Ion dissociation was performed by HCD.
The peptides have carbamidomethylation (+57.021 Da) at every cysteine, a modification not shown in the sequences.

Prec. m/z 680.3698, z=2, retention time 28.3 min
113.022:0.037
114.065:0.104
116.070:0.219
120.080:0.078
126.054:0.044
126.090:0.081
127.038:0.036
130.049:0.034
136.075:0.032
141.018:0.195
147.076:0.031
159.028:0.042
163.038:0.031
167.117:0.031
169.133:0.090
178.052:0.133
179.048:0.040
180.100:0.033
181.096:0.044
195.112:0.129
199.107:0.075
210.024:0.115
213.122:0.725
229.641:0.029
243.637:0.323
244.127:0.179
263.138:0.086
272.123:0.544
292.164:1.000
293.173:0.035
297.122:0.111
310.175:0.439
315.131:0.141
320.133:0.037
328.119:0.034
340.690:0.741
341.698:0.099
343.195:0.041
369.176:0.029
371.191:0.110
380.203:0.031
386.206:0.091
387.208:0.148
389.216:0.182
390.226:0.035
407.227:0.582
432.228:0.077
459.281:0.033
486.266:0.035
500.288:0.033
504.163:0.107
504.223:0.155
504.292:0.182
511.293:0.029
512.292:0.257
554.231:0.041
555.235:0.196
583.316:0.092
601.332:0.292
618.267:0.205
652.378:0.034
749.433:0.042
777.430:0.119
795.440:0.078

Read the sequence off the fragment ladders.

Given a precursor m/z of 680.3698 and a charge of 2+, the neutral mass equals 1358.725 Da.

y-ion series, C-terminus onward, starting at 19.018 (water plus a proton):
y1 116.070: +97.052 = P
y2 213.122: +97.052 = P
y3 310.175: +97.053 = P
y4 407.227: +97.052 = P
y6 601.332: +194.105 = a mass that would fit P + P
y8 795.440: +194.108 = a mass that would fit P + P
Gap between the last y ion and the whole peptide (MH+): 564.29 = an open gap

Sequence with mass gaps: <gap 564.29><gap 194.108><gap 194.105>PPPP.

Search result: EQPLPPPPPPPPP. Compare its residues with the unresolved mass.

564.29 Da is EQPLP, whose residues add up to 564.291.
194.108 Da is PP, whose residues add up to 194.106.
194.105 Da is PP, whose residues add up to 194.106.
The peptide's calculated mass is 1358.723 Da.

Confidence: 99%
Assignments: y1 (116.070) | y2 (213.122) | y3 (310.175) | y4 (407.227) | y6 (601.332) | y8 (795.440) | y2-H2O (195.112) | y3-H2O (292.164) | y4-H2O (389.216) | int PPPPP (486.266)